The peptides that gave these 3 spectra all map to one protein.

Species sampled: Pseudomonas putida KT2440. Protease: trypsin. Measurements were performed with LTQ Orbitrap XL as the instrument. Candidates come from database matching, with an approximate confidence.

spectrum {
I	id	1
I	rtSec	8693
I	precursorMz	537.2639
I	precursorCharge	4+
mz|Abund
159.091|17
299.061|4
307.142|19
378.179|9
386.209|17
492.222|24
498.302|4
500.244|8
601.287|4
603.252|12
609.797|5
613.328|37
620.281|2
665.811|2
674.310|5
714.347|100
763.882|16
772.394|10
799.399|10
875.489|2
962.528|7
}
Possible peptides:
- LRLDDWELRDDVQNAC[Carbamidomethyl]K - 0.99
Explained peaks: 714.35 -> b11++, 613.33 -> b5, 492.22 -> y4, 307.14 -> y2, 159.09 -> W immonium, 763.88 -> b12++, 603.25 -> y5-NH3, 378.18 -> y3, 500.24 -> int(RLDD), 609.80 -> y10++, 601.29 -> y10-NH3++, 498.30 -> b4, 620.28 -> y5, 665.81 -> y11-NH3++

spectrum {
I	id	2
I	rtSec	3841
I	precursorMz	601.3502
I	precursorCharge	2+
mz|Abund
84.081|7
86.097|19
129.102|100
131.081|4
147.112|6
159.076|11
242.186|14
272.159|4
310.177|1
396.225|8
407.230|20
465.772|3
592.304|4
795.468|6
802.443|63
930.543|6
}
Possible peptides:
- SALKPIGQPYK - 0.99
Explained peaks: 129.10 -> y1-H2O, 802.44 -> y7, 407.23 -> y3, 86.10 -> L/I immonium, 242.19 -> int(LK), 159.08 -> b2, 396.23 -> int(PIGQ), 84.08 -> K-NH3 immonium, 795.47 -> b8, 147.11 -> y1, 930.54 -> y8, 592.30 -> y5, 131.08 -> a2, 272.16 -> b3, 465.77 -> y8++, 310.18 -> y2

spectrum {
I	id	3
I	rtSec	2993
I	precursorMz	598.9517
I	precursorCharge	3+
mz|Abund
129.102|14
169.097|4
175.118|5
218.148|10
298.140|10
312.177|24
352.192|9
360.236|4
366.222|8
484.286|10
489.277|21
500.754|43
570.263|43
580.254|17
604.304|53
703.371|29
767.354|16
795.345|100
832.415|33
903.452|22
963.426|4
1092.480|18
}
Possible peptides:
- MYRTDGAPAEVDEKGR - 0.99
Explained peaks: 795.35 -> b7, 604.30 -> y5, 500.75 -> y9++, 832.42 -> y7, 703.37 -> y6, 903.45 -> y8, 489.28 -> y4, 1092.48 -> b10, 767.35 -> a7, 298.14 -> int(PAE), 352.19 -> y6++, 175.12 -> y1, 169.10 -> int(AP), 360.24 -> y3, 963.43 -> b9

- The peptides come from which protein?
  Enoyl-[acyl-carrier-protein] reductase [NADH] (fabV, Q88E33).

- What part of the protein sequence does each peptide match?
  SALKPIGQPYK (157-167), MYRTDGAPAEVDEKGR (319-334), LRLDDWELRDDVQNACK (335-351).

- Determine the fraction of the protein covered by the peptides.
  Out of 403 residues, 44; that is 11%.